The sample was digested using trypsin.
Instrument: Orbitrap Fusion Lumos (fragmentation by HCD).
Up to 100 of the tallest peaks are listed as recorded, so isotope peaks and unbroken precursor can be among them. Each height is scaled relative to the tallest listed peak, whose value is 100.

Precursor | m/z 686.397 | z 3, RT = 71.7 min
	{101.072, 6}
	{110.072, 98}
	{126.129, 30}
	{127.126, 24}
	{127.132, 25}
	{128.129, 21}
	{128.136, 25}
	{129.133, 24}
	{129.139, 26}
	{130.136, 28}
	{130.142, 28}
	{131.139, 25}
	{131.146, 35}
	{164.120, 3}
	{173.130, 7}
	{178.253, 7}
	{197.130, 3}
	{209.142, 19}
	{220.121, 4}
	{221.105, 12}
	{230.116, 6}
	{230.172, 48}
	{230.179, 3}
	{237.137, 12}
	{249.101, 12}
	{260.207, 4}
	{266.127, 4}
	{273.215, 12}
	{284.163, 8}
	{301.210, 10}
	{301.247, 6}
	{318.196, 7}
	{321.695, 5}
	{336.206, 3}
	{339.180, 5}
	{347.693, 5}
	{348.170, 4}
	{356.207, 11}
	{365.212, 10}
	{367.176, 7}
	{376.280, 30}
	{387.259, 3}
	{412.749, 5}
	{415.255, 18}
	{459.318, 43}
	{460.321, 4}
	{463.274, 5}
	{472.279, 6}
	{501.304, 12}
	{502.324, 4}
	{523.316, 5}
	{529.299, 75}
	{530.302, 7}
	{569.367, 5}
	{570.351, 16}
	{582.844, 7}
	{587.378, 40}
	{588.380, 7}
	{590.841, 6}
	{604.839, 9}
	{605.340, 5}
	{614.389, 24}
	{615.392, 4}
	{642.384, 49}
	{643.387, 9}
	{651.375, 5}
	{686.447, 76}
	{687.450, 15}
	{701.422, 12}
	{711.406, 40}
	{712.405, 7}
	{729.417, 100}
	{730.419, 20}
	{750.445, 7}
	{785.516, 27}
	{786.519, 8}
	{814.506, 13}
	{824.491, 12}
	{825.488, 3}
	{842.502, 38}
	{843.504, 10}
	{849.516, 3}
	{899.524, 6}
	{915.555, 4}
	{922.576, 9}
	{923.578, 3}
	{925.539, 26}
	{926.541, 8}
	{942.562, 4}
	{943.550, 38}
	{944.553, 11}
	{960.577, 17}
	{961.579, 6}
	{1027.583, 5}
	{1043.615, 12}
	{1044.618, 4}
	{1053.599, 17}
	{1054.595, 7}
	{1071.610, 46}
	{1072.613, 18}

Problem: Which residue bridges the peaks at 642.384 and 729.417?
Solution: The interval measures 87.033 and matches serine (S), residue mass 87.032.

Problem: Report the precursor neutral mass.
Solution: 2056.169 Da, the result of (m/z minus 1.00728) times 3.

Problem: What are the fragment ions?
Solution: 376.280 = y1, 523.316 = y2, 651.375 = y3, 750.445 = y4, 849.516 = y5, 301.210 = b1, 415.255 = b2, 529.299 = b3, 642.384 = b4, 729.417 = b5, 842.502 = b6, 943.550 = b7, 1071.610 = b8, 604.839 = b9 2+, 459.318 = y2-CH4SO, 587.378 = y3-CH4SO, 686.447 = y4-CH4SO, 785.516 = y5-CH4SO, 922.576 = y6-CH4SO, 711.406 = b5-H2O, 824.491 = b6-H2O, 925.539 = b7-H2O, 1053.599 = b8-H2O, 273.215 = a1, 387.259 = a2, 501.304 = a3, 614.389 = a4, 701.422 = a5, 814.506 = a6, 915.555 = a7, 1043.615 = a8, 209.142 = internal HV-CO, 230.116 = internal TQ, 237.137 = internal HV, 266.127 = internal QH, 336.206 = internal HVV, 367.176 = internal TQH, 101.072 = Q immonium, 110.072 = H immonium, 230.172 = intact tag, 126.129 = reporter ion, 127.126 = reporter ion, 127.132 = reporter ion, 128.129 = reporter ion, 128.136 = reporter ion, 129.133 = reporter ion, 129.139 = reporter ion, 130.136 = reporter ion, 130.142 = reporter ion, 131.139 = reporter ion, 131.146 = reporter ion, 460.321 = y2-CH4SO M+1, 530.302 = b3 M+1, 588.380 = y3-CH4SO M+1, 605.340 = b9 2+ M+1, 615.392 = a4 M+1, 643.387 = b4 M+1, 687.450 = y4-CH4SO M+1, 712.405 = b5-H2O M+1, 730.419 = b5 M+1, 786.519 = y5-CH4SO M+1, 825.488 = b6-H2O M+1, 843.504 = b6 M+1, 923.578 = y6-CH4SO M+1, 926.541 = b7-H2O M+1, 944.553 = b7 M+1, 1044.618 = a8 M+1, 1054.595 = b8-H2O M+1, 1072.613 = b8 M+1

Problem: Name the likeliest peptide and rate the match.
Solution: (tmt)-ANNLSITQHVVQM(ox)K(tmt) - secure